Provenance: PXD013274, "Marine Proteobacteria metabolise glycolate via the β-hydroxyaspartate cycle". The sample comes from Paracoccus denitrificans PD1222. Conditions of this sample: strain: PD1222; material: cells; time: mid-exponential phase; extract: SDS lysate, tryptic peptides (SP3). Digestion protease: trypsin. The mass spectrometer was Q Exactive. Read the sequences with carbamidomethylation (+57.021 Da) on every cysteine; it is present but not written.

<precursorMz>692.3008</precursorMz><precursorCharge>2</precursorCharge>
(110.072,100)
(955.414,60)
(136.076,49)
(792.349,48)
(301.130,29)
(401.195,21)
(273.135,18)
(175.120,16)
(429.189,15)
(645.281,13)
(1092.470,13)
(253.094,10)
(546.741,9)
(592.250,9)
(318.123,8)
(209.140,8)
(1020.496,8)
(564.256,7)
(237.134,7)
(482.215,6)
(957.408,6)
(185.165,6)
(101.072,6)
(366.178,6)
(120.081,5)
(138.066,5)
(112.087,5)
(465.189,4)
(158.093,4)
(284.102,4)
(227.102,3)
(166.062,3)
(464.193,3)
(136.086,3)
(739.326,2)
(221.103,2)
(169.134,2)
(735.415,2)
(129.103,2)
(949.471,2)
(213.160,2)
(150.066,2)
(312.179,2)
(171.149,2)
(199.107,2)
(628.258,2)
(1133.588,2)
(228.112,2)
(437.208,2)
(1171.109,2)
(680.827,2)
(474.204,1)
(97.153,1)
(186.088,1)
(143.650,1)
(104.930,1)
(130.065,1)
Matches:
  GAYHYFYFCR | firm
PTMs: only the fixed ones; Formula: C67H82N16O15S; Theoretical neutral mass: 1382.5866 Da; Share of listed intensity explained: 82%; Bonds covered: 6 of 9; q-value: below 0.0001; Taxon: Paracoccus denitrificans; Precursor neutral mass: 1382.587 Da
Peak annotations: y1 = 175.12 | y3 = 482.22 | y4 = 645.28 | y5 = 792.35 | y6 = 955.41 | y7 = 1092.47 | y7 2+ = 546.74 | b4 = 429.19 | b5 = 592.25 | b6 = 739.33 | y1-NH3 = 158.09 | y2-NH3 = 318.12 | y3-NH3 = 465.19 | y4-NH3 = 628.26 | a2 = 101.07 | a4 = 401.20 | a5 = 564.26 | internal-YH-CO = 273.14 | internal-YH = 301.13 | internal-YHY = 464.19 | internal-YFY = 474.20 | imm(H) = 110.07 | imm(R-NH3) = 112.09 | imm(F) = 120.08 | imm(Y) = 136.08